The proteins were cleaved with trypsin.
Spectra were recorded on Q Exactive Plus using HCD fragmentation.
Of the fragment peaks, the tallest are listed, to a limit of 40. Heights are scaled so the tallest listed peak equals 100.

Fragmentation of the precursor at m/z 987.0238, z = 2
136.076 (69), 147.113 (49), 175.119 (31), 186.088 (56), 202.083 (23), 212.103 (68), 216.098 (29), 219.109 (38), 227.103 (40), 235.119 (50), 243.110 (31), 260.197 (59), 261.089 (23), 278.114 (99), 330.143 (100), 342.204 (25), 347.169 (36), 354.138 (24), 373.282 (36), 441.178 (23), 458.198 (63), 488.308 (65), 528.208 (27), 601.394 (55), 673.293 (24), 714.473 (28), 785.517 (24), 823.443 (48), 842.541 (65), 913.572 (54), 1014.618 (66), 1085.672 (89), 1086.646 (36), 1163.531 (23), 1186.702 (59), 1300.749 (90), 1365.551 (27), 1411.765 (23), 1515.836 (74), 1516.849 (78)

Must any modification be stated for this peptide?
None.

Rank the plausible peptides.
SGGQQSQNTATAGAILDILK
Confidence: 0.99
Alternative assignments: none in contention

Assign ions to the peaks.
b4 330.143; y13 1300.749; y11 1085.672; y15 M+1 1516.849; y15 1515.836; y10 1014.618; y4 488.308; y8 842.541; b5 458.198; y2 260.197; y12 1186.702; int. GQ 186.088; y5 601.394; y9 913.572; y1 147.113; y3 373.282; int. QN 243.110; int. QS 216.098; y6 714.473; b6-NH3 528.208; int. ILD 342.204; b7 673.293; y7 785.517; y14-NH3 1411.765; b3 202.083; b5-NH3 441.178

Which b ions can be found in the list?
b3, b4, b5 and b7.

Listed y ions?
y1, y2, y3, y4, y5, y6, y7, y8, y9, y10, y11, y12, y13 and y15.